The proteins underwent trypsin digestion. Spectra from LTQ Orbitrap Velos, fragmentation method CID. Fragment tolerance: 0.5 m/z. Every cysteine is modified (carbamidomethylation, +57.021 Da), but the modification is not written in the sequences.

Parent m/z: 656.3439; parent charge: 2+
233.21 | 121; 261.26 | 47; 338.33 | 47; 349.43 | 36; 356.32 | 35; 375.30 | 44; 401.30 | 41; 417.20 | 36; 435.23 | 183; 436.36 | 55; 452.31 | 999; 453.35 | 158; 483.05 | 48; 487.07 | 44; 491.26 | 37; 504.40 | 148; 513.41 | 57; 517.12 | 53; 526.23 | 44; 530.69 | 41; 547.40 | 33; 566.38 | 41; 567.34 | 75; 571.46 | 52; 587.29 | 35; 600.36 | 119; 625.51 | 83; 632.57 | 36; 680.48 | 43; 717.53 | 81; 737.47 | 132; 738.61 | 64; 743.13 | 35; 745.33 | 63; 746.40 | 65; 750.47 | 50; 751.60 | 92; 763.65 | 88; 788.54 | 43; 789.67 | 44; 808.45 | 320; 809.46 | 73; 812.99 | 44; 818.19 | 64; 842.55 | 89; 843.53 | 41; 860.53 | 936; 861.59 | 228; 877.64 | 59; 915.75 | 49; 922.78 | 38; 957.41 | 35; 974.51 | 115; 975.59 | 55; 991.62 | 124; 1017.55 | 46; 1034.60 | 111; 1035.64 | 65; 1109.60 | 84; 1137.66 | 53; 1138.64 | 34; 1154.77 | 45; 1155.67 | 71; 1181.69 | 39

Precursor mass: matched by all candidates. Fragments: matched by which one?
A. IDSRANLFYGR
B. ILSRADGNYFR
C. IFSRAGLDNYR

Result: C, IFSRAGLDNYR. b and y ions matched: 1 for A, 2 for B and 15 for C.

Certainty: confident, 99%
Peak identities:
452.31	y3
860.53	b8
808.45	y7
861.59	b8 isotope
435.23	y3-NH3
453.35	y3 isotope
504.40	b4
737.47	y6
233.21	a2
974.51	b9
1034.60	y9-NH3
842.55	b8-H2O
1109.60	a10
717.53	a7
567.34	y4
809.46	y7 isotope
1035.64	y9-NH3 isotope
738.61	y6 isotope
436.36	y3-NH3 isotope
975.59	b9 isotope
1137.66	b10
261.26	b2
338.33	y2
680.48	y5
1181.69	y10-NH3
632.57	b6
1138.64	b10 isotope
547.40	a5